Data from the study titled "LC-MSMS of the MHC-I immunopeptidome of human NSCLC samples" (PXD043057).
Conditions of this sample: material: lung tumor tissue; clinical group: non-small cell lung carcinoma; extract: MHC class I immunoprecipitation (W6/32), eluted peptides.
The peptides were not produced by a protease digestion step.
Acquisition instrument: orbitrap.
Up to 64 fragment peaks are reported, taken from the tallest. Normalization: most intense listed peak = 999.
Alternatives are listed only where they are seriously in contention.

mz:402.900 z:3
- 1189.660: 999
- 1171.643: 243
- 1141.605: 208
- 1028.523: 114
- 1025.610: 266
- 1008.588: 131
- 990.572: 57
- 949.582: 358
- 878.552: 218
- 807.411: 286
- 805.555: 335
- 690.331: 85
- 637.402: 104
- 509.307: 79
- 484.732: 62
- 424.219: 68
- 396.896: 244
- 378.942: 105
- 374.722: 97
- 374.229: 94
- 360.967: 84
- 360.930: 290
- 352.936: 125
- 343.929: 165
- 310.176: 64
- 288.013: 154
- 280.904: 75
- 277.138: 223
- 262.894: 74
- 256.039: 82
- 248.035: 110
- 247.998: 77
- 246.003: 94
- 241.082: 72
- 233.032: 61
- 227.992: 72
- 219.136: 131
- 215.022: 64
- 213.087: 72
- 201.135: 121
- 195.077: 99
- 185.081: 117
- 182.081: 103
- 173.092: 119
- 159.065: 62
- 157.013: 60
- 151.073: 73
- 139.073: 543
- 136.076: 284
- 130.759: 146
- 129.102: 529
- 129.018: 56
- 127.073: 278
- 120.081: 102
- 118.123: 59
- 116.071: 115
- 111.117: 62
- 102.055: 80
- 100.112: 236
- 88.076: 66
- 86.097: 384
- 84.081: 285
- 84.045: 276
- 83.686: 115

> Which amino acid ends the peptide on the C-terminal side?
Tyrosine (Y)

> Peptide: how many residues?
The peptide is 10 residues long.

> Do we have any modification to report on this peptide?
None to report.

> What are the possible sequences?
QEALQKAKKY
Probability: 0.99
Also possible: -

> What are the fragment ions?
- Imm-L/I, 86.097
- y8, 949.582
- Imm-K-NH3, 84.081
- Imm-Y, 136.076
- Imm-E-H2O, 84.045
- b9, 1025.610
- precursor-H2O^3, 396.896
- y7, 878.552
- b9-NH3, 1008.588
- y5, 637.402
- y1, 182.081
- y6-NH3^2, 374.722
- Imm-E, 102.055
- y4, 509.307
- b2-NH3, 241.082
- b4-H2O, 424.219
- y2, 310.176

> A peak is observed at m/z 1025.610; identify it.
m/z 1025.610, ion b9, the first 9 residues (QEALQKAKK), charge 1+.

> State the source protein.
Poly(U)-binding-splicing factor PUF60 (PUF60, Q9UHX1), residues 64 to 73.